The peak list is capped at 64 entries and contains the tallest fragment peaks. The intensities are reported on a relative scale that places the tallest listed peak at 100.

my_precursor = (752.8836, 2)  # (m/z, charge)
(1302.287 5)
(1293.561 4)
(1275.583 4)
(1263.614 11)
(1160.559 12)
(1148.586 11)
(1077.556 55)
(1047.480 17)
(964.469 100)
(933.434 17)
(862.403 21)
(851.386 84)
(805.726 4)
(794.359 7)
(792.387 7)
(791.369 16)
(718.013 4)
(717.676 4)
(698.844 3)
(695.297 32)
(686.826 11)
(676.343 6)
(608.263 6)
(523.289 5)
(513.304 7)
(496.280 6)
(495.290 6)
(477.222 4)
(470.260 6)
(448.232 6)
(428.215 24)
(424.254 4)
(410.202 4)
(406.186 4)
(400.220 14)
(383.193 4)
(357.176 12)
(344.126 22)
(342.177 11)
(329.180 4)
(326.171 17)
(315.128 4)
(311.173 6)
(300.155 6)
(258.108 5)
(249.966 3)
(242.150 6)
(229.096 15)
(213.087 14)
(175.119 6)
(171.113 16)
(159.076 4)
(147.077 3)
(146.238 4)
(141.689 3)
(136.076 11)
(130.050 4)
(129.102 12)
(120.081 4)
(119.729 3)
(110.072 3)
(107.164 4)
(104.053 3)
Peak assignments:
175.119,y1
406.186,y3
477.222,y4
608.263,y5
695.297,y6
794.359,y7
851.386,y8
964.469,y9
1077.556,y10
1148.586,y11
1263.614,y12
171.113,b2
242.150,b3
357.176,b4
428.215,b5
410.202,b5-H2O
523.289,b6-H2O
329.180,a4
400.220,a5
258.108,internal AN[+0.9840]A
300.155,internal N[+0.9840]AI
315.128,internal GAN[+0.9840]A
104.053,immonium M
Rank 1: LGAN[+0.9840]AILGVSMAC[+57.0215]AR
Match confidence: high
Next best: none in contention
Formula: C62H109N19O20S2
Theoretical neutral mass: 1503.7538 Da
Share of listed intensity explained: 57%
Cleavages seen: 12 of 14
Protein match: Enolase (eno, P37869)
Protein positions: 106-120
Neutral mass: 1503.753 Da
Residues whose order the peaks leave open: L1-G2, C13-A14

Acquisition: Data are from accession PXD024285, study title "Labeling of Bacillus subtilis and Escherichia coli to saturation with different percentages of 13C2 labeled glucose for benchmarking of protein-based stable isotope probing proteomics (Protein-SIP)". The study's record names Escherichia coli and Bacillus subtilis subsp. subtilis 6051-HGW. Sample details: strain: ATCC 6051; material: cells; medium: Bacillus minimal medium with glucose; treatment: glucose-2-13C labeling; dose: 0% 13C2 glucose (natural abundance). For digestion, trypsin was used. The mass spectrometer used was Q Exactive Plus, with HCD as the fragmentation method.